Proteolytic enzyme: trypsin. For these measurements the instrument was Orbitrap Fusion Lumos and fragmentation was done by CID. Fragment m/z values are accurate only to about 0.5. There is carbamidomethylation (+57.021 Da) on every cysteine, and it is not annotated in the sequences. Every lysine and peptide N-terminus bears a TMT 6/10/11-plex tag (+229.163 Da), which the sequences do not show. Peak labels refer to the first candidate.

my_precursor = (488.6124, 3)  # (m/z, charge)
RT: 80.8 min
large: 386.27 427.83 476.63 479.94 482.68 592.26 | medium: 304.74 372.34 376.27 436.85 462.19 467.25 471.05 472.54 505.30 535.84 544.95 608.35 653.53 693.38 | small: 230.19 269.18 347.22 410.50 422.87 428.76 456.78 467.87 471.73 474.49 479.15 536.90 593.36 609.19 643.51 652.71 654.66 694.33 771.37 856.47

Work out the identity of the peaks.
376.27 → y1 +K
505.30 → y2 +E
592.26 → y3 +S
693.38 → y4 +T
347.22 → y4(2+)
856.47 → y5 +Y
269.18 → b3(2+) +IHG
608.35 → b4 +A
304.74 → b4(2+)
771.37 → b5 +Y
386.27 → b5(2+)
436.85 → b6(2+) +T
479.94 → b7(2+) +S
544.95 → b8(2+) +E
462.19 → b2-18
427.83 → b6-18(2+)
535.84 → b8-18(2+)
482.68 → precursor-18(3+)
593.36 → y3 13C
609.19 → b4 13C
694.33 → y4 13C

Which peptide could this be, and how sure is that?
IHGAYTSEK
Posterior probability: 0.99

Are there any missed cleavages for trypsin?
No missed sites.

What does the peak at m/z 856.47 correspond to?
The m/z 856.47 peak is y5, meaning the last 5 residues (YTSEK), charge 1+.

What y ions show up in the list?
y1, y2, y3, y4 and y5.

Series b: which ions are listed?
b3, b4, b5, b6, b7 and b8.